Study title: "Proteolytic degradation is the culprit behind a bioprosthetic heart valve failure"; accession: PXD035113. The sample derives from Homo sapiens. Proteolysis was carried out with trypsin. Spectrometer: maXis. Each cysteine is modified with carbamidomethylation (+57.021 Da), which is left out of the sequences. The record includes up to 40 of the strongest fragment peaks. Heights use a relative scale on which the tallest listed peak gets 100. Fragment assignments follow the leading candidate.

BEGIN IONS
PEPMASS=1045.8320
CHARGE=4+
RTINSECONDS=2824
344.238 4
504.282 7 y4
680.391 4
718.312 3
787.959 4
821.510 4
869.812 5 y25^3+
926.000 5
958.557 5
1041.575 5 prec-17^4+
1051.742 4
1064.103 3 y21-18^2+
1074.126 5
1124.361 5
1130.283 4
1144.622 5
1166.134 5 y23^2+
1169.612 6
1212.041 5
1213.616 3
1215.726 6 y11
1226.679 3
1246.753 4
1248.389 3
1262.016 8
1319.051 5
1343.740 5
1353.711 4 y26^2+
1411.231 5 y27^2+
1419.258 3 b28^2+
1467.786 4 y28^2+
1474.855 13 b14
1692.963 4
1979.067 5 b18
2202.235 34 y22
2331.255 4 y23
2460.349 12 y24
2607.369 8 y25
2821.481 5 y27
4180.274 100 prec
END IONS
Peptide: NLAVSQVVHKAVLDVFEEGTEASAATAVKITLLSALVETR
Confidence: probable
PTMs: none | Chemical formula: C185H311N49O60 | Calculated monoisotopic mass: 4179.2791 Da | Precursor error: +4.7 ppm | Share of listed intensity explained: 70% | Bonds covered: 10 of 39 | Organism: Homo sapiens | Measured neutral mass: 4179.299 Da | Order taken from the database: N1-V12, G19-V28, I30-L36, V37-R40